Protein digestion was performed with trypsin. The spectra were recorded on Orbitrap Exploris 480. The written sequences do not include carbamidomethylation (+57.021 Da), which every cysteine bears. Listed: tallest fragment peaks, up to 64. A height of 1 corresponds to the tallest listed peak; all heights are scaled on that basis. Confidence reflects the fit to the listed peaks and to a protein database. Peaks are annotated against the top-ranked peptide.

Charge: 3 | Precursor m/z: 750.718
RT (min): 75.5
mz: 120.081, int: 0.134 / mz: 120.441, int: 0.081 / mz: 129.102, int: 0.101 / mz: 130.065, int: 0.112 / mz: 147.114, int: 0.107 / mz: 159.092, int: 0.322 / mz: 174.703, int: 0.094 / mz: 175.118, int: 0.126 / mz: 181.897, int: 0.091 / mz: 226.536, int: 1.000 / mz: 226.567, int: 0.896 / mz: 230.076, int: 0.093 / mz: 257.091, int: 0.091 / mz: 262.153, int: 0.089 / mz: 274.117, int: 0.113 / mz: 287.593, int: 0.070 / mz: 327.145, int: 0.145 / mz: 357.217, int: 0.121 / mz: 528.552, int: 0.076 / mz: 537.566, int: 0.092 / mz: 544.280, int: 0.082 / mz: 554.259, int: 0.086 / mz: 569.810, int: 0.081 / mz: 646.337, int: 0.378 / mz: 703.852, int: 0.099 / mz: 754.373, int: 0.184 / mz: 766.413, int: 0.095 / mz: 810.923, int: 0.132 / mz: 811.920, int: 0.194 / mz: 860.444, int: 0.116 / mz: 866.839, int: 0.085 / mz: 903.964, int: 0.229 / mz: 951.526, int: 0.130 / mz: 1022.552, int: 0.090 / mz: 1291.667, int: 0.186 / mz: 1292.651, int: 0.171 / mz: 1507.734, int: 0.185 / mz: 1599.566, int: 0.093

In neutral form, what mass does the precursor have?
2249.132 Da, calculated as (m/z − 1.00728) × 3.

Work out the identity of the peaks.
175.118 (y1); 262.153 (y2); 554.259 (y4); 766.413 (y6); 951.526 (y8); 1022.552 (y9); 1291.667 (y12); 646.337 (y12^2+); 703.852 (y13^2+); 1507.734 (y14); 754.373 (y14^2+); 810.923 (y15^2+); 860.444 (y16^2+); 903.964 (y17^2+); 274.117 (b2); 327.145 (b3-H2O); 159.092 (immonium W)

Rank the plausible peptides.
WSAVSVITDGPDAGKVLYESR
Probability: 99%
Next best: none found

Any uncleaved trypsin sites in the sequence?
After K15; 1 in total.

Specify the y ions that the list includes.
y1, y2, y4, y6, y8, y9, y12, y13, y14, y15, y16 and y17.

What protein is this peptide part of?
Coenzyme Q-binding protein COQ10 START domain-containing protein (FOMPIDRAFT_1129080, S8F608, Fomitopsis schrenkii), residues 152 to 172.